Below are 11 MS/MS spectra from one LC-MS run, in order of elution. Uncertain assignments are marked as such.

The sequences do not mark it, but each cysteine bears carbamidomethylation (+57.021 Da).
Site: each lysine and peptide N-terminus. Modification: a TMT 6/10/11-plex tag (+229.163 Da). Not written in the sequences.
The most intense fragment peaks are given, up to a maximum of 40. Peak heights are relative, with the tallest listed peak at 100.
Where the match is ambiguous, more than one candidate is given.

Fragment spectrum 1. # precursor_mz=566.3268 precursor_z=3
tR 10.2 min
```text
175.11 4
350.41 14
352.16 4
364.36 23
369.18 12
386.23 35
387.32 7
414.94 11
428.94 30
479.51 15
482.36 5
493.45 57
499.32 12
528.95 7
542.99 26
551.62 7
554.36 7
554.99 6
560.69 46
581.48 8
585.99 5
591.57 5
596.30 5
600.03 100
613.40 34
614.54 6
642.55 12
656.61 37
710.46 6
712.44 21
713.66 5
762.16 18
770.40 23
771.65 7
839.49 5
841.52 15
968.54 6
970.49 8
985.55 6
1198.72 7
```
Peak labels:
ion	m/z
y1	175.11
y3	386.23
y4	499.32
y5	613.40
y6	712.44
y7	841.52
y8	970.49
b4++	364.36
b5++	428.94
b6	985.55
b6++	493.45
b7++	542.99
b11++	762.16
y3-NH3	369.18
y5-NH3	596.30
b3-NH3	581.48
b4-NH3	710.46
b5-NH3	839.49
b6-NH3	968.54
b8++ or y10++	600.03
y11++ or b9++	656.61
prec-H2O+++	560.69
y3 13C	387.32
y5 13C	614.54
Proposed sequence: RLVEEEVNIPNR
Match confidence: 0.90
Could also be: none found
Mods: only the fixed ones
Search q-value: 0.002
Taxon: Homo sapiens

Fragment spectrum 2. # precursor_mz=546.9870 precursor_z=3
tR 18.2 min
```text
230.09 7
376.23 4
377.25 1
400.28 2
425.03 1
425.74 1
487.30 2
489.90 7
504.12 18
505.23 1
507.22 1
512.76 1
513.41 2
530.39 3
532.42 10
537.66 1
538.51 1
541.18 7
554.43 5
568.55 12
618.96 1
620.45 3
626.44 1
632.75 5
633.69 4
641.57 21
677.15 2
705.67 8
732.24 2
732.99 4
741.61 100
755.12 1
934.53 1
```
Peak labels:
ion	m/z
y1	376.23
y9++	620.45
y10++	677.15
b9++	568.55
y2-NH3	487.30
b8++ or y2	504.12
prec-H2O+++	541.18
y1 13C	377.25
Proposed sequence: GIILAGTEEQK with a sodium ion in place of a proton (+21.982 Da) (unlocalised)
Match confidence: 0.90
Could also be: none found
Taxon: Homo sapiens

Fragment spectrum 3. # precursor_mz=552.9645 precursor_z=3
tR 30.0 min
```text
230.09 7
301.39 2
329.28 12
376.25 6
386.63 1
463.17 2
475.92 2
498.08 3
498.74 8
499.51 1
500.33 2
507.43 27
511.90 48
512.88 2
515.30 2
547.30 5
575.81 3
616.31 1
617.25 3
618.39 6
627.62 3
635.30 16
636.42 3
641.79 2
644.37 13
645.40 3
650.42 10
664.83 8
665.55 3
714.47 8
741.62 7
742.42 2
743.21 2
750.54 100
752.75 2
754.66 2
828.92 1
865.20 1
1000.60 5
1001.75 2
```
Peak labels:
ion	m/z
y1	376.25
y3	635.30
y8++	664.83
b1	329.28
b2	515.30
b3	644.37
b6++	511.90
b7++	575.81
y3-NH3	618.39
y6++ or y2	507.43
y3 13C	636.42
b3 13C	645.40
Proposed sequence: VWEQIDQMK and a sodium ion in place of a proton (+21.982 Da), position not fixed by the fragments
Match confidence: 0.90
Could also be: none found
Taxon: Homo sapiens

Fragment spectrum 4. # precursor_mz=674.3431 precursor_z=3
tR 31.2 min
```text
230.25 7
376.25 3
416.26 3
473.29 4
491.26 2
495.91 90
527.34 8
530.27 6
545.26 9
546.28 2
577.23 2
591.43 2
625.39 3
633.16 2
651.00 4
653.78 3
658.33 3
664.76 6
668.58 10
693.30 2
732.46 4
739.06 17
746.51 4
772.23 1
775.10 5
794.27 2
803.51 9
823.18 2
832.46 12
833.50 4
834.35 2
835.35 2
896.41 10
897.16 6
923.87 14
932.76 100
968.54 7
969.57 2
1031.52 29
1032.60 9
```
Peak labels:
ion	m/z
y1	376.25
y2	473.29
y3	530.27
y4	693.30
y7	968.54
y10++	625.39
y12++	739.06
y13++	803.51
b1	416.26
b2	545.26
b3	658.33
b10++	664.76
b11++	746.51
prec-H2O+++	668.58
b2 13C	546.28
y7 13C	969.57
Proposed sequence: WELNSGDGAFYGPK and a sodium ion in place of a proton (+21.982 Da), position not fixed by the fragments
Match confidence: 0.90
Could also be: none found
Taxon: Homo sapiens

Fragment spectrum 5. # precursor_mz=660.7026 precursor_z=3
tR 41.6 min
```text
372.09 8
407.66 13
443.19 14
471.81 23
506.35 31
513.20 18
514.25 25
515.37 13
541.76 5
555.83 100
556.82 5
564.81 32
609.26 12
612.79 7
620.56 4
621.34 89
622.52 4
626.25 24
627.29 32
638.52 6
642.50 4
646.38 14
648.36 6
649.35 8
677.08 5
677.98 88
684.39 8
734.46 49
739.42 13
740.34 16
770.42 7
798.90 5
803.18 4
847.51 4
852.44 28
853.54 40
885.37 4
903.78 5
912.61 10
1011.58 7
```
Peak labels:
ion	m/z
y4	513.20
y5	626.25
y6	739.42
y7	852.44
b4	646.38
b5++	372.09
b6++	407.66
b7	885.37
b8++	471.81
b10++	564.81
b11++	621.34
b12++	677.98
b13++	734.46
y5-NH3	609.26
b2-H2O	443.19
b3-H2O	514.25
b9-H2O++	506.35
b10-H2O++	555.83
Proposed sequence: ACANPAAGSVILLE(-h2o)NLR
Match confidence: 0.30
Could also be: none found

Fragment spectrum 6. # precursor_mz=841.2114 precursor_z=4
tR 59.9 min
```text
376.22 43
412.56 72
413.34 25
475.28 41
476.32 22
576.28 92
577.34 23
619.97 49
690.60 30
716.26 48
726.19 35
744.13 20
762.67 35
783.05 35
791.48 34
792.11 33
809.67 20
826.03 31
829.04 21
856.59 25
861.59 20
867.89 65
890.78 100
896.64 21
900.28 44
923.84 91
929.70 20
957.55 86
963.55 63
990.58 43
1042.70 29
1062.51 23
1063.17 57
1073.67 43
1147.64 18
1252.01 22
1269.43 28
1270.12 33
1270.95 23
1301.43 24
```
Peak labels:
ion	m/z
y1	376.22
y2	475.28
y3	576.28
y6	861.59
y7	990.58
y12++	792.11
y13++	856.59
y14++	900.28
y17++	1042.70
y21++	1270.12
b10++	690.60
b11++	726.19
b13++	826.03
b14++	890.78
b17++	1073.67
y3 13C	577.34
Proposed sequence: RPLIDQVVQTALSETQDPEEVSVTVK with a sodium ion in place of a proton (+21.982 Da) (unlocalised)
Match confidence: 0.90
Could also be: none found
Taxon: Homo sapiens

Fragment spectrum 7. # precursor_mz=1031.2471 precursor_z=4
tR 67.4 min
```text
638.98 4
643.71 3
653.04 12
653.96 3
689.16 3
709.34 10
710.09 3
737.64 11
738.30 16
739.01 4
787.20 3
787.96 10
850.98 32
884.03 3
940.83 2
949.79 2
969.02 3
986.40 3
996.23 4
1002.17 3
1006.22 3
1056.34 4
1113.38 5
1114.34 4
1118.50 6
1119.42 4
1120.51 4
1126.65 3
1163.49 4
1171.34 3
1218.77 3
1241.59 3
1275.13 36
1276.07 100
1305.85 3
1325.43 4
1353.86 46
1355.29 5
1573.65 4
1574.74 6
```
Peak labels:
ion	m/z
y22++	1275.13
b4	689.16
b8	1118.50
b9++	653.04
b10++	709.34
b11++	738.30
b12	1573.65
b7-NH3	986.40
b8 13C	1119.42
Proposed sequence: EAMQQADDWLGVPQVITPEEIIHPDVDEHSVMTY
Match confidence: 0.60
Could also be: none found

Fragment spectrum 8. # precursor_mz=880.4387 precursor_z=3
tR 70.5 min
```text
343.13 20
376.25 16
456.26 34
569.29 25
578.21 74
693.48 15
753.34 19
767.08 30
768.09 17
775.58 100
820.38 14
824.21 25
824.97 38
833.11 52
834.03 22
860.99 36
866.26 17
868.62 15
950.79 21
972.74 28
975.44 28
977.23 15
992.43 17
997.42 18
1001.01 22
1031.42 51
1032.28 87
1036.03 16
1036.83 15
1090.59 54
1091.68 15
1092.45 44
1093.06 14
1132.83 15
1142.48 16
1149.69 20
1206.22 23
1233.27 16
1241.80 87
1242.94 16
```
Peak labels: no ion series assigned
Proposed sequence: not identified

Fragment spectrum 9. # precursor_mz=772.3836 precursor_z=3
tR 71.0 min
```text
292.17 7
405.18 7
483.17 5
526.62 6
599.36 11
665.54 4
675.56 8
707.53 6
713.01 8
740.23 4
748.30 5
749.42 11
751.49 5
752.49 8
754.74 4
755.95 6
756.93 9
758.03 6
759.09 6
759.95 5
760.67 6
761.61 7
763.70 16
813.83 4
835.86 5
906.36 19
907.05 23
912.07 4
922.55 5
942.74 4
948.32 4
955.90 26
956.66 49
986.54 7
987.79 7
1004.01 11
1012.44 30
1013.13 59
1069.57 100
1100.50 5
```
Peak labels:
ion	m/z
y2	292.17
y3	405.18
y9	986.54
y10	1100.50
b9++	665.54
b11++	749.42
b12++	813.83
b14++	906.36
b15++	955.90
b16++	1012.44
Proposed sequence: FPVFNMSYNPAENAVLLC
Match confidence: 0.60
Could also be: none found

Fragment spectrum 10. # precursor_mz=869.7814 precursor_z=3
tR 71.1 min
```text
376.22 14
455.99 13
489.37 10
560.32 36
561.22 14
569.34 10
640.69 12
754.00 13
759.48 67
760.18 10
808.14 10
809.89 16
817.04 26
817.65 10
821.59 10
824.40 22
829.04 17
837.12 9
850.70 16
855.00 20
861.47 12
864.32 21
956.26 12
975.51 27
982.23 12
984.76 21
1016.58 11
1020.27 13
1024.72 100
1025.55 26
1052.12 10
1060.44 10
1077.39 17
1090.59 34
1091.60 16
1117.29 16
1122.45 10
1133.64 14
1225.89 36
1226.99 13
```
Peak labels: no ion series assigned
Proposed sequence: not identified

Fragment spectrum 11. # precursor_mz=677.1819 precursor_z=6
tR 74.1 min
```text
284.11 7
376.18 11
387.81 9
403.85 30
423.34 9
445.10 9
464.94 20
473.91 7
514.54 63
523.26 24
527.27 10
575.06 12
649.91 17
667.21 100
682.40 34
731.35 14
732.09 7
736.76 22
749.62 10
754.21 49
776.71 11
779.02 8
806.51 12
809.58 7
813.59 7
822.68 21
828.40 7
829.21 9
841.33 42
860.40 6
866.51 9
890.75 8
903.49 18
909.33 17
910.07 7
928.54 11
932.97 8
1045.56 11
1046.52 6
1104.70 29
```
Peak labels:
ion	m/z
y1	376.18
y2	523.26
y4	806.51
y4++	403.85
y7++	575.06
y9++	667.21
y10++	731.35
y21+++	890.75
b5++	387.81
b6++	423.34
b7++	473.91
b8	1045.56
b6-NH3	828.40
b7-H2O	928.54
b8 13C	1046.52
Proposed sequence: IGYNPATVPFVPISGWHGDNMLEPSPNMPWFK at M+1
Match confidence: 0.85
Could also be: none found
Mods: only the fixed ones
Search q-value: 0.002
Taxon: Homo sapiens

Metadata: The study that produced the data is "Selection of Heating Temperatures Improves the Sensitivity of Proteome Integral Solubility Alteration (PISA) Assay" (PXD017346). The sample was sourced from Homo sapiens. Experimental condition: material: cell line lysate. The digesting enzyme was trypsin. Acquisition details: instrument Orbitrap Fusion, fragmentation CID. Expect fragment mass errors of up to 0.5 m/z.